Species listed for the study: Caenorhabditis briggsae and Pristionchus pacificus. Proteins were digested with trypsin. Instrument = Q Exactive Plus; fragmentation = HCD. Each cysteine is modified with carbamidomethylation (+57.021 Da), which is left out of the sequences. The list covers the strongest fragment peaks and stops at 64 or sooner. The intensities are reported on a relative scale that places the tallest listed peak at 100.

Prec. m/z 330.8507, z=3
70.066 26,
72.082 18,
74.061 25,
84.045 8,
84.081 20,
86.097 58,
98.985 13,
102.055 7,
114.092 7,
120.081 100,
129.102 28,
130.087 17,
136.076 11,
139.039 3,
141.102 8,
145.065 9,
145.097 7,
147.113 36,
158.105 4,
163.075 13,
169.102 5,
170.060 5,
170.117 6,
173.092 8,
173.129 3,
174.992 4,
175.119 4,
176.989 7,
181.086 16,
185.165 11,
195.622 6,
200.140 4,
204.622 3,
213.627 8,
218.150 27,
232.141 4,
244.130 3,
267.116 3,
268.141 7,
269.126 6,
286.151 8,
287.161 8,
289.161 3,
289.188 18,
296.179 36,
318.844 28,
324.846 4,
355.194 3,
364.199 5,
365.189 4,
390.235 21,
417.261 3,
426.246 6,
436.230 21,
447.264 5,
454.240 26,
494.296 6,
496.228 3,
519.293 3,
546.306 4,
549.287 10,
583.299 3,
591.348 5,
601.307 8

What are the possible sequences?
- ERPAFTAAK: 99%

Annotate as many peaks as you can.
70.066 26 immonium P,
72.082 18 ?,
74.061 25 y1^2,
84.045 8 immonium E-H2O,
84.081 20 immonium K-NH3,
86.097 58 ?,
98.985 13 ?,
102.055 7 a1,
114.092 7 ?,
120.081 100 immonium F,
129.102 28 y1-H2O,
130.087 17 y1-NH3,
136.076 11 ?,
139.039 3 ?,
141.102 8 ?,
145.065 9 ?,
145.097 7 y3^2,
147.113 36 y1,
158.105 4 ?,
163.075 13 ?,
169.102 5 ?,
170.060 5 ?,
170.117 6 ?,
173.092 8 int(TA),
173.129 3 ?,
174.992 4 ?,
175.119 4 ?,
176.989 7 ?,
181.086 16 ?,
185.165 11 ?,
195.622 6 y4^2,
200.140 4 y2-H2O,
204.622 3 ?,
213.627 8 ?,
218.150 27 y2,
232.141 4 ?,
244.130 3 int(TAA),
267.116 3 ?,
268.141 7 b2-H2O,
269.126 6 b2-NH3,
286.151 8 b2,
287.161 8 ?,
289.161 3 ?,
289.188 18 y3,
296.179 36 ?,
318.844 28 ?,
324.846 4 p-H2O^3,
355.194 3 ?,
364.199 5 ?,
365.189 4 b3-H2O,
390.235 21 y4,
417.261 3 ?,
426.246 6 a4,
436.230 21 b4-H2O,
447.264 5 ?,
454.240 26 b4,
494.296 6 ?,
496.228 3 ?,
519.293 3 y5-H2O,
546.306 4 ?,
549.287 10 ?,
583.299 3 b5-H2O,
591.348 5 ?,
601.307 8 b5

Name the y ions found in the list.
y1, y2, y3 and y4.

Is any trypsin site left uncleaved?
No site was missed.